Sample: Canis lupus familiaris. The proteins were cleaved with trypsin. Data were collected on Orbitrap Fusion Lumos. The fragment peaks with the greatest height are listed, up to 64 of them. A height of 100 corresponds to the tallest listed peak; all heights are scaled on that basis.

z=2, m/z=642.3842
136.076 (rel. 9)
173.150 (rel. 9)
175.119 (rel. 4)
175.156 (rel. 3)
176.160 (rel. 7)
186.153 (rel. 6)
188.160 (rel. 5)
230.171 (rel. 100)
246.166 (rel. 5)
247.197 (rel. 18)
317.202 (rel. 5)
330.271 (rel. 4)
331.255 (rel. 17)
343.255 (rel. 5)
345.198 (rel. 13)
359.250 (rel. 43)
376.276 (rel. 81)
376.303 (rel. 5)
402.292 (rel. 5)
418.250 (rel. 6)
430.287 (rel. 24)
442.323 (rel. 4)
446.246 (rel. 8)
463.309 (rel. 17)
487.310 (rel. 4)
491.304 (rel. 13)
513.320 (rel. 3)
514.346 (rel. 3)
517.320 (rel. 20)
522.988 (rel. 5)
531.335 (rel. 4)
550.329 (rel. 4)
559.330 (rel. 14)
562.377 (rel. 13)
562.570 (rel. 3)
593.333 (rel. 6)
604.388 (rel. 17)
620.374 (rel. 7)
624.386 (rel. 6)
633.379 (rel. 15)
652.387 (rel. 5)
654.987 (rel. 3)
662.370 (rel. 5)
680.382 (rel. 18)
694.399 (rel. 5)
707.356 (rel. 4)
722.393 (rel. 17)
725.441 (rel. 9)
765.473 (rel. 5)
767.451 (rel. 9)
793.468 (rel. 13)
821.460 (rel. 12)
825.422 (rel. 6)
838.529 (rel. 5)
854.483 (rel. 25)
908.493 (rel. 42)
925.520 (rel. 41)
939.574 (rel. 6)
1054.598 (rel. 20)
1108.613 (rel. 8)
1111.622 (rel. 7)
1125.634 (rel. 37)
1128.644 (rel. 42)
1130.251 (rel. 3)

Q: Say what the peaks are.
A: 230.171 = tag ion | 376.276 = y1 | 359.250 = y1-NH3 | 908.493 = b6 | 463.309 = y2 | 722.393 = b4 | 633.379 = prec-H2O^2 | 559.330 = b3 | 345.198 = b1 | 562.377 = y3 | 793.468 = a5 | 821.460 = b5 | 725.441 = y4 | 136.076 = imm Y | 446.246 = b2 | 939.574 = y6 | 418.250 = a2 | 694.399 = a4 | 317.202 = a1 | 838.529 = y5 | 531.335 = a3

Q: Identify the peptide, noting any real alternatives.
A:
* [+229.1629]-DTLYVSK[+229.1629] (99%)